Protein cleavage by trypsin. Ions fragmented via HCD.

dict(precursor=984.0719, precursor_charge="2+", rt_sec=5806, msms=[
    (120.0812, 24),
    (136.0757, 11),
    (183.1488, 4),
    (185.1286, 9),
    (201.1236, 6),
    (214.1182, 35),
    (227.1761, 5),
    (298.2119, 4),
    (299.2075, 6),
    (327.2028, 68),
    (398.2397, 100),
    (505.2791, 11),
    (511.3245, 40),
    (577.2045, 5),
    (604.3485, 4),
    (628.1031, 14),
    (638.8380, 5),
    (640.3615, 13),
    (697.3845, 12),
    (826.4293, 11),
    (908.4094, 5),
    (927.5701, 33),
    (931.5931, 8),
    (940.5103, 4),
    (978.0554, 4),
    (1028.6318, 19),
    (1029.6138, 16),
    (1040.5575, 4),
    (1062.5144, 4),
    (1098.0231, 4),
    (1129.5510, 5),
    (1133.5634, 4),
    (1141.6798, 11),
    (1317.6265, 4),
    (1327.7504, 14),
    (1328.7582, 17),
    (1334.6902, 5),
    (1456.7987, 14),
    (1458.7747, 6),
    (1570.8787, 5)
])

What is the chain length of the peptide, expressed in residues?
Residues: 18.

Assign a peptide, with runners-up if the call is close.
  (carb)-GLLALEGELTPILVQMVK (prob. 0.99)

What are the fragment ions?
  505.2791 y4
  604.3485 y5
  927.5701 y8
  1028.6318 y9
  1141.6798 y10
  1327.7504 y12
  1456.7987 y13
  214.1182 b2
  327.2028 b3
  398.2397 b4
  511.3245 b5
  640.3615 b6
  697.3845 b7
  826.4293 b8
  1040.5575 b10
  299.2075 a3
  185.1286 int. LA
  227.1761 int. LL
  298.2119 int. LLA
  1328.7582 y12 M+1